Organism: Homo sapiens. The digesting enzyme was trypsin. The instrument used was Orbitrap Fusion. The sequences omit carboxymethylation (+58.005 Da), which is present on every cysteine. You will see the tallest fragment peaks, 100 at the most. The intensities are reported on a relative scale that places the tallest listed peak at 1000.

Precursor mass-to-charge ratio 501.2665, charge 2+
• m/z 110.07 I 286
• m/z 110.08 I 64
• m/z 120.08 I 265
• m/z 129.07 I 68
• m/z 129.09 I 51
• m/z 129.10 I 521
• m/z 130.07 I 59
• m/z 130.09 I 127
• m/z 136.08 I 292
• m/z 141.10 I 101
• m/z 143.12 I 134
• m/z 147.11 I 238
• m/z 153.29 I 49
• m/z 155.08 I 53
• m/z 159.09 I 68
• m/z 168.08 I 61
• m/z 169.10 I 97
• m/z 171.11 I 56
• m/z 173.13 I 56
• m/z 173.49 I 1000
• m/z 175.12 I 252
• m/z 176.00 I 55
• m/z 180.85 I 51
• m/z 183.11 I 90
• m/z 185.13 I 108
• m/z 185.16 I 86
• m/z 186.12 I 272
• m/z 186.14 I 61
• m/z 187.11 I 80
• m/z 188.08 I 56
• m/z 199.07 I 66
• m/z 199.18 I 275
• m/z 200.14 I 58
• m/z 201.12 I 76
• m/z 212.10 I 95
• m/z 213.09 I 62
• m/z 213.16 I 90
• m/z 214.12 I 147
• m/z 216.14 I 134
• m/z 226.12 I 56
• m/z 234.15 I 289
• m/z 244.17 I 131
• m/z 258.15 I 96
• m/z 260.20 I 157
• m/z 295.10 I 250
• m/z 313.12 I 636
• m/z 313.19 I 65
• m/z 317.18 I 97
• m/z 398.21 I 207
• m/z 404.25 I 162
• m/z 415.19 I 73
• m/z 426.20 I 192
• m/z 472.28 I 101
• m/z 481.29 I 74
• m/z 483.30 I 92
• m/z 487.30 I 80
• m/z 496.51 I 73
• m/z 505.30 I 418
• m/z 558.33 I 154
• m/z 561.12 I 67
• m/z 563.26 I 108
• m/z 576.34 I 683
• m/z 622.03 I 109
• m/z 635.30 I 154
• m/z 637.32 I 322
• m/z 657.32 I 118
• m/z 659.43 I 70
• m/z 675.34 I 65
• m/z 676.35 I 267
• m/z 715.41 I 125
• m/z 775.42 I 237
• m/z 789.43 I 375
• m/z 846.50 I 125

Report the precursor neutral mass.
1000.518 Da = 2 × (m/z − 1.00728).

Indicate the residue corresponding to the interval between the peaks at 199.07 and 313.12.
The residue matching the gap of 114.05 is asparagine (N), residue mass 114.04.

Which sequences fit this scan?
[-17.0265]-QSNLATGLSK (confidence 0.99)

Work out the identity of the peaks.
129.10,y1-H2O
130.09,y1-NH3
147.11,y1
199.07,b2
216.14,y2-H2O
234.15,y2
258.15,internal GLS
295.10,b3-H2O
313.12,b3
398.21,a4
404.25,y4
426.20,b4
487.30,y5-H2O
505.30,y5
558.33,y6-H2O
576.34,y6